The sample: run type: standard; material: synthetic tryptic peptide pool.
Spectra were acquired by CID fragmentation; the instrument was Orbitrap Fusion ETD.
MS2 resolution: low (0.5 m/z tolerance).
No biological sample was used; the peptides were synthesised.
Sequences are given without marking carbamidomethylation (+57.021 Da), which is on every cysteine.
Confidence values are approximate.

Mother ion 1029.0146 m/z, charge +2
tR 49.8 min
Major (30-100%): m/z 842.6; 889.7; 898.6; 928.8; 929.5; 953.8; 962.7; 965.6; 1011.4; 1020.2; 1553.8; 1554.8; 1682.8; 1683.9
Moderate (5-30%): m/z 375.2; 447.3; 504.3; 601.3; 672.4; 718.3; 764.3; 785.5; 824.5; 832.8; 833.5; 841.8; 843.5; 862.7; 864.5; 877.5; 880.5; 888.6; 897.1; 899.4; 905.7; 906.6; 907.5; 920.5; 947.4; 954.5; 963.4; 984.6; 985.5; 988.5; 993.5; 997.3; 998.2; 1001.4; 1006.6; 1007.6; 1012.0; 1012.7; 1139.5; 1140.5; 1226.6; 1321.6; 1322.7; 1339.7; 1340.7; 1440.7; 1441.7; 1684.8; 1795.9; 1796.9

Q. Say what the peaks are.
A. 375.2 -> y3 | 504.3 -> y4 | 718.3 -> y6 | 880.5 -> y15²⁺ | 928.8 -> y16²⁺ | 764.3 -> b7 | 877.5 -> b8 | 1139.5 -> b10 | 1226.6 -> b11 | 1339.7 -> b12 | 1440.7 -> b13 | 1553.8 -> b14 | 1682.8 -> b15 | 1795.9 -> b16 | 898.6 -> b16²⁺ | 962.7 -> b17²⁺ | 1006.6 -> b9-H2O | 1321.6 -> b12-H2O | 1020.2 -> prec-H2O²⁺ | 1322.7 -> b12-H2O 13C | 1340.7 -> b12 13C | 1441.7 -> b13 13C | 1554.8 -> b14 13C | 1796.9 -> b16 13C

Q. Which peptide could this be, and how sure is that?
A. LSPNQSHLFDSLTLELQD
P(correct): 99%

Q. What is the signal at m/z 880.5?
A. m/z 880.5 is y15²⁺: the last 15 residues (NQSHLFDSLTLELQD), charge 2+.

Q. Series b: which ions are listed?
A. b7, b8, b10, b11, b12, b13, b14, b15, b16 and b17.

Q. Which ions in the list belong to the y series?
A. y3, y4, y6, y15 and y16.